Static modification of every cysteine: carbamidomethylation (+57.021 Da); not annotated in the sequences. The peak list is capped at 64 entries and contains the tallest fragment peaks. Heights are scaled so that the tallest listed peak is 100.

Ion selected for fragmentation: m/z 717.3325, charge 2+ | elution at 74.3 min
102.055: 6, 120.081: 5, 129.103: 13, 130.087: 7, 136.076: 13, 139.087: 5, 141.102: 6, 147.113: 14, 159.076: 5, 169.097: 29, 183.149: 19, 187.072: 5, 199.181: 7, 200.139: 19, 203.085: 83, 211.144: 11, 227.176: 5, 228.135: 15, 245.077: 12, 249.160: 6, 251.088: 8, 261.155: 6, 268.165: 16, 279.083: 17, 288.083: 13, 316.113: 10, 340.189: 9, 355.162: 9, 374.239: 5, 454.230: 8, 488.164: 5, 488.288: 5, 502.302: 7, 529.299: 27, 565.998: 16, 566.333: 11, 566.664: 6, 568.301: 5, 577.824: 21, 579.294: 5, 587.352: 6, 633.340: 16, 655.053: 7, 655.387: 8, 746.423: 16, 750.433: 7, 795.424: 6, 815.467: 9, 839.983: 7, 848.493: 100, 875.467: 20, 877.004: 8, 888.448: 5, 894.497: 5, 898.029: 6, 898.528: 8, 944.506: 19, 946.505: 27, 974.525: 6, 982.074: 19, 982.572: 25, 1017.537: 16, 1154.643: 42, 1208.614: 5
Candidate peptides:
#1 GDDEAAELMQQVK | firm, 99%
PTMs: none; Chemical formula: C58H96N16O24S; Cleavages seen: 9 of 12; Measured neutral mass: 1432.650 Da; Order not fixed by the main ion series: G1-D3, Q11-V12
Matched peaks: y(1) at 147.113; y(3) at 374.239; y(4) at 502.302; y(5) at 633.340; y(6) at 746.423; y(7) at 875.467; y(8) at 946.505; y(9) at 1017.537; b(3) at 288.083; b(5) at 488.164; y(1)-H2O at 129.103; y(1)-NH3 at 130.087; immonium E at 102.055

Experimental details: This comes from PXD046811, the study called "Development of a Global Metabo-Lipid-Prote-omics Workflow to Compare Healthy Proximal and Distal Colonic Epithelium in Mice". The biological source of the sample is Mus musculus. Peptides were produced with trypsin as the protease. Mass spectrometer: Q Exactive HF-X. Fragmentation method: HCD.